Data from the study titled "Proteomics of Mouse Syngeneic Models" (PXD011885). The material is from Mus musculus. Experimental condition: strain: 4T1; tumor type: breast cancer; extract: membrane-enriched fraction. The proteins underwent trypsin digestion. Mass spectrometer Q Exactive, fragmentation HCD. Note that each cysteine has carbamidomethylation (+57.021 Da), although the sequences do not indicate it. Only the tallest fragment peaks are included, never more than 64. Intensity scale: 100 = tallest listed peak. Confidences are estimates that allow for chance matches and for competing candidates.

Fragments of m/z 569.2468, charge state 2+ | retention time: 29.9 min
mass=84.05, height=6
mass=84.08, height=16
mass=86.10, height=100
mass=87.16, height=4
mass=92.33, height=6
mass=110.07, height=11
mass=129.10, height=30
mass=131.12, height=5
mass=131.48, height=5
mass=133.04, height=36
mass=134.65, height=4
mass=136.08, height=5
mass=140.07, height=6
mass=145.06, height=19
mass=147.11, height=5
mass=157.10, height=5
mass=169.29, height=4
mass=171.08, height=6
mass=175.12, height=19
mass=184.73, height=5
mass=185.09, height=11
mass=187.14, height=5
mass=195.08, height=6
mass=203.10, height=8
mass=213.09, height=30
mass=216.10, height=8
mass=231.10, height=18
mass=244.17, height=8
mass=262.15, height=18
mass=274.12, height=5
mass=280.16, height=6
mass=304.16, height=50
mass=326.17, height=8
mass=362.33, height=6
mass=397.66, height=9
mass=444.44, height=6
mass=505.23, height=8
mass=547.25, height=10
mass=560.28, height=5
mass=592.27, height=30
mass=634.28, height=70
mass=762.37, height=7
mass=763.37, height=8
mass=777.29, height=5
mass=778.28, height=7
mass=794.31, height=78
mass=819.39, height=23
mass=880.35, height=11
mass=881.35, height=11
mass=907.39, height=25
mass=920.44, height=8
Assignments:
84.05  imm. E-H2O
86.10  imm. L/I
133.04  imm. C(cam)
175.12  y1
203.10  a2
213.09  b2-H2O
231.10  b2
304.16  y2
326.17  b3-H2O
397.66  y6²⁺
547.25  y4
634.28  y5
777.29  y6-NH3
794.31  y6
907.39  y7
Call: ETICSQDER
Match confidence: confident
Chemical formula: C43H72N14O20S
Precursor mass error: +2.0 ppm
Explained intensity: 59%
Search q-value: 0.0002
From protein: Coronin-1C (Coro1c, Q9WUM4)
Residues: 453-461
Organism: Mus musculus
Measured neutral mass: 1136.479 Da
Order not shown by the fragments: E1-T2, Q6-D7
Probably co-isolated: SGATGGLSGGESR, 2+, precursor 568.27. Ions: b2 145.06, b3 216.10, y2 262.15, y5 505.23, y6 592.27, y10 920.44